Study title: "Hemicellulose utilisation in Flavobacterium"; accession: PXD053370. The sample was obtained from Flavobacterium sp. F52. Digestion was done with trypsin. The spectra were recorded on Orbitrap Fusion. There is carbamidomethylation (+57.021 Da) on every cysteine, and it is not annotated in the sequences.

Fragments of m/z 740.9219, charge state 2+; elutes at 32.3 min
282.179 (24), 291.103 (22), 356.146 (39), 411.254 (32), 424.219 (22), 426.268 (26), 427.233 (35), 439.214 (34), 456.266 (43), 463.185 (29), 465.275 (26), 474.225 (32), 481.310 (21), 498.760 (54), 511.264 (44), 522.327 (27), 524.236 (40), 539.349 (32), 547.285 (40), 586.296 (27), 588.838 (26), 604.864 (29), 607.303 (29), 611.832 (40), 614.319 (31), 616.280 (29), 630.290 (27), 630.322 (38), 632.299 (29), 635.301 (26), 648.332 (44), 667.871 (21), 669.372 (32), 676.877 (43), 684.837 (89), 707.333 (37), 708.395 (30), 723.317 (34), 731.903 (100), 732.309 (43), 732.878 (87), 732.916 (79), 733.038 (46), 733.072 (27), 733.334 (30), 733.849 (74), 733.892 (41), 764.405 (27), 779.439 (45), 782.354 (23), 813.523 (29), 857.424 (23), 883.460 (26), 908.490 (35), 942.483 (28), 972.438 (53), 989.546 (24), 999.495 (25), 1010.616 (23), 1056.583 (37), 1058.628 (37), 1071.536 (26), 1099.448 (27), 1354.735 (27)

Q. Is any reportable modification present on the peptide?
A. Modifications to report: none.

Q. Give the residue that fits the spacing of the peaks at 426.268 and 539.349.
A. They sit 113.081 apart, and that matches leucine or isoleucine (L/I) (residue mass 113.084).

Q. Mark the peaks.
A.
426.268  b4
439.214  y3
456.266  b8-H2O(2+)
465.275  b8(2+)
522.327  b5-NH3
539.349  b5
648.332  y5-H2O
667.871  b11(2+)
676.877  y11(2+)
779.439  y6
942.483  y7

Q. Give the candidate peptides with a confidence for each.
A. KPVTLYLNIYEK
Probability: 0.99

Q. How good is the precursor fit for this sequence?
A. The theoretical m/z is 740.9241, which gives an error of -3.0 ppm.

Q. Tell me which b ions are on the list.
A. b4, b5, b8 and b11.

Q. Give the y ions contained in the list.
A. y3, y6, y7 and y11.